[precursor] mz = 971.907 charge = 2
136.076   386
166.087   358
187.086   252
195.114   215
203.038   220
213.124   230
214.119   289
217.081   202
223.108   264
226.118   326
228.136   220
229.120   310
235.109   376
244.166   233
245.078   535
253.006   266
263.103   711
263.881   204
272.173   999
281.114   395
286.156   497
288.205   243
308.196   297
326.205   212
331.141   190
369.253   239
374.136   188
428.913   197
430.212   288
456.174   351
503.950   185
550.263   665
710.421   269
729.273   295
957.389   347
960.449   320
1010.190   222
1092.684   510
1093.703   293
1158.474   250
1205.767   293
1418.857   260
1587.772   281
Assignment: VWGSPGGEDTGDLDEFDF - highly likely
Modifications: none
Molecular formula: C86H115N19O33
Calculated mass: 1941.7905 Da
Intensity explained: 24%
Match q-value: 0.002
Protein match: Protein OS-9 (Os9, Q8K2C7)
Location: 655-672
Neutral mass: 1941.799 Da
Annotation:
mz,ion
166.087,y1
263.103,y2-H2O
281.114,y2
286.156,b2
331.141,WGS internal
430.212,b4
456.174,PGGED internal
957.389,y8
1158.474,b12

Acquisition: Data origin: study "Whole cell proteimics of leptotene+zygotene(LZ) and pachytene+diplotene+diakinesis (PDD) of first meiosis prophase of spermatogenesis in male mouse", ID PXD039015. Origin (species): Mus musculus. The proteins underwent trypsin digestion. Fragmentation: HCD; instrument: Q Exactive Plus.